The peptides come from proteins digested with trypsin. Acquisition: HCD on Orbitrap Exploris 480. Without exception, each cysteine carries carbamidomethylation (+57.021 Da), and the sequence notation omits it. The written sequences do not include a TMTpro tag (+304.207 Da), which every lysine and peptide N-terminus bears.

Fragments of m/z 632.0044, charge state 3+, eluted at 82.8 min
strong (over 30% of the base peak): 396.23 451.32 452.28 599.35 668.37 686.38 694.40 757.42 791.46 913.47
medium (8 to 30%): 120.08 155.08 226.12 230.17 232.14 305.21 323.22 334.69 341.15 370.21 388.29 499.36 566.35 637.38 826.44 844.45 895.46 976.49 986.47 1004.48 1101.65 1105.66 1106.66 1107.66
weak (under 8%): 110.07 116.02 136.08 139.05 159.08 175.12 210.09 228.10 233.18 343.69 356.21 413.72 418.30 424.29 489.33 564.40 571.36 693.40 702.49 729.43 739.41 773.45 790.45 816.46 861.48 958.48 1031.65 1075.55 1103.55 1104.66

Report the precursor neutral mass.
Mass (neutral) 1892.991 Da, computed as (m/z − 1.00728) × 3.

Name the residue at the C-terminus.
The residue is lysine (K).

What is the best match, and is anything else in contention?
FFSASCVPGADK (0.99)

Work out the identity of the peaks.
{"120.08": "imm F", "155.08": "PG internal", "159.08": "SA internal", "226.12": "PGA internal", "305.21": "tag ion", "341.15": "PGAD internal", "396.23": "y5(2+)", "424.29": "a1", "451.32": "y1", "452.28": "b1", "566.35": "y2", "571.36": "a2", "599.35": "b2", "637.38": "y3", "668.37": "b3-H2O", "686.38": "b3", "694.40": "y4", "729.43": "a4", "739.41": "b4-H2O", "757.42": "b4", "773.45": "y5-H2O", "791.46": "y5", "816.46": "a5", "826.44": "b5-H2O", "844.45": "b5", "976.49": "a6", "986.47": "b6-H2O", "1004.48": "b6", "1075.55": "a7", "1103.55": "b7"}

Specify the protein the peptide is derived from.
Lactotransferrin (LTF, P02788), residues 171 to 182.

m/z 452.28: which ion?
mz=452.28; ion=b1; description=the first residue (F), charge 1+

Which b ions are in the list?
b1, b2, b3, b4, b5, b6 and b7.

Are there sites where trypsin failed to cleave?
It has none.